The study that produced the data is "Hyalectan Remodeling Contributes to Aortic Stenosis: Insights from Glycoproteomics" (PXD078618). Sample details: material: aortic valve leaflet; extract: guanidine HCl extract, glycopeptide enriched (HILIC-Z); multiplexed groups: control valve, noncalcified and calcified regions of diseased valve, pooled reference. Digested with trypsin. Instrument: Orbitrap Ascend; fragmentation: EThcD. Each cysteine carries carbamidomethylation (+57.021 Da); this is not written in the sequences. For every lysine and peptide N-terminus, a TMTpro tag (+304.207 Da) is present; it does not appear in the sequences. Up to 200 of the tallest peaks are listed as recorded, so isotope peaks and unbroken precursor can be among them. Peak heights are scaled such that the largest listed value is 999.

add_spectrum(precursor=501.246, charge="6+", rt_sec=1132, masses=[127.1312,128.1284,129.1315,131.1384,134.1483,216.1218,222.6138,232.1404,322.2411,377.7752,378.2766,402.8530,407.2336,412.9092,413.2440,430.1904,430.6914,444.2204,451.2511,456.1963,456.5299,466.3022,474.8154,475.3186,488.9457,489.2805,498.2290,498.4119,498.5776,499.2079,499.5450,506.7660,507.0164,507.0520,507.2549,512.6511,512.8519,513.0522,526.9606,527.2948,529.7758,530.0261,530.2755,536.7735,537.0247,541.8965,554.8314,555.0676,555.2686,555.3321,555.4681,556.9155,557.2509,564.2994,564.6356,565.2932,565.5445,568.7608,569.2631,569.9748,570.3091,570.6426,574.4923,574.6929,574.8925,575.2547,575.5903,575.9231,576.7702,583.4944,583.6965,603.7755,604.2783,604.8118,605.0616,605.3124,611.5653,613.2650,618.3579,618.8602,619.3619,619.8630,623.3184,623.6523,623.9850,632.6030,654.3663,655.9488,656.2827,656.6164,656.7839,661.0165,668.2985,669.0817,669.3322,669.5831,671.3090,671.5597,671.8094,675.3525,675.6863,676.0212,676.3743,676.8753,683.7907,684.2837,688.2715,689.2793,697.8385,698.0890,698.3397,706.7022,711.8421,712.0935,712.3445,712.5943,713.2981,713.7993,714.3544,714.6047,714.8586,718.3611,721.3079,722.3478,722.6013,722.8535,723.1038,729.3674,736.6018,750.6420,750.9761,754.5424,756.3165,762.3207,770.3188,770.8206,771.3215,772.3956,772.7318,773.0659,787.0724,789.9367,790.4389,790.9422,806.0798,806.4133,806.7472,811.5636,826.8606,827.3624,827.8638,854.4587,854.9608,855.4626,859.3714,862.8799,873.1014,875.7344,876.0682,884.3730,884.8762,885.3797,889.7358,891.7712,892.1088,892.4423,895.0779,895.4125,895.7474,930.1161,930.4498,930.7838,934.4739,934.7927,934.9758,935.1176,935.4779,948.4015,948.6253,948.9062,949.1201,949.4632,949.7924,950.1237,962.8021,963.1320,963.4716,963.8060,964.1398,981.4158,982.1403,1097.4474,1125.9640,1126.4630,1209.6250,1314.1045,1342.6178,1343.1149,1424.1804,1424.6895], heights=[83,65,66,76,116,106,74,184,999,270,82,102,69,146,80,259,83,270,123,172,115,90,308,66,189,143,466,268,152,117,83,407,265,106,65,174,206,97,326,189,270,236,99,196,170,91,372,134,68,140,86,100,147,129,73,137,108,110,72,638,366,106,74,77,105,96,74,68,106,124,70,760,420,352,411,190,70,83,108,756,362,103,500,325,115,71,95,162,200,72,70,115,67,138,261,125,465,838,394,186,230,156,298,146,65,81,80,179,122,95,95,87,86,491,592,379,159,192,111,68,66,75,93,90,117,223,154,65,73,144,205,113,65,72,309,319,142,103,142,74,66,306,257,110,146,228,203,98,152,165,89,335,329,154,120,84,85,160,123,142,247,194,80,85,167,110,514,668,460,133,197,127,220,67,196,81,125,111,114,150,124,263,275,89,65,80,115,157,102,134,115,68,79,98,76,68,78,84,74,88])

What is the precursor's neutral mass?
3001.432 Da; that is (m/z − 1.00728) times 6.

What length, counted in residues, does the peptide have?
Peptide length = 20 residues.

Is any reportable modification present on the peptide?
No modification to report.

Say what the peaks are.
c5++: 618.8602
c9+++: 569.9748
c10+++: 623.3184
c4++: 554.8314
c9+++ M+1: 570.3091
c5++ M+1: 619.3619
c9++: 854.4587
c9++ M+1: 854.9608
c8+++: 526.9606
c10+++ M+1: 623.6523
z13++ M+1: 770.8206
z13++: 770.3188
c3++: 474.8154
c8++: 789.9367
c6++: 676.3743
c1++: 377.7752
y4+: 444.2204
prec-NH3^6: 498.4119
y8++: 430.1904
c8++ M+1: 790.4389
z15++ M+1: 884.8762
c11+++ M+1: 675.6863
c15+++ M+1: 806.4133
c10++: 934.4739
c15+++ M+2: 806.7472
c18+++ M+1: 930.4498
c10++ M+1: 934.9758
z15++ M+2: 885.3797
z12++ M+1: 713.7993
c8+++ M+1: 527.2948
c7+++: 488.9457
c11+++: 675.3525
y2+: 232.1404
z6+: 689.2793
c17+++ M+1: 892.1088
z14++ M+1: 827.3624
z12++: 713.2981
c11+++ M+2: 676.0212
c9++ M+2: 855.4626
prec-NH3^6 M+1: 498.5776
z14++: 826.8606
z16++ M+1: 948.9062
y14+++ M+1: 557.2509
c15+++: 806.0798
c5+++: 412.9092
c6++ M+1: 676.8753
c7+++ M+1: 489.2805
z15++: 884.3730
z13++ M+2: 771.3215
c14+++ M+1: 772.7318
c4++ M+1: 555.3321
z9+H+: 981.4158
c18+++: 930.1161
b9+++: 564.2994
c18+++ M+2: 930.7838
c10++ M+2: 935.4779
c6+++: 451.2511
y8+: 859.3714
reporter ion: 134.1483
c10+++ M+2: 623.9850
c3+: 948.6253
c1+: 754.5424
z16++: 948.4015
c17+++ M+2: 892.4423
z10++: 568.7608
c8++ M+2: 790.9422
y10++: 576.7702
c9+++ M+2: 570.6426
z2+: 216.1218
c5++ M+2: 619.8630
c14+++: 772.3956
y14+++: 556.9155
c2+: 811.5636
y12++: 721.3079
b3++: 466.3022
z14++ M+2: 827.8638
c17+++: 891.7712
reporter ion: 127.1312
y8++ M+1: 430.6914
c1++ M+1: 378.2766
c5+++ M+1: 413.2440
y6-NH3+: 688.2715
reporter ion: 131.1384
y4++: 222.6138
c14+++ M+2: 773.0659
b9+++ M+1: 564.6356
z10++ M+1: 569.2631
y7+: 762.3207
z16+++: 632.6030
b5+++: 407.2336
c3++ M+1: 475.3186
reporter ion: 129.1315
reporter ion: 128.1284

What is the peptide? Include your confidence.
KGHCQDINECRHPGTCPDGR
Est. probability: 99%

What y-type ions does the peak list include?
y2, y4, y7, y8, y10, y12 and y14.

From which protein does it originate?
Latent-transforming growth factor beta-binding protein 2 (LTBP2, Q14767), residues 965 to 984.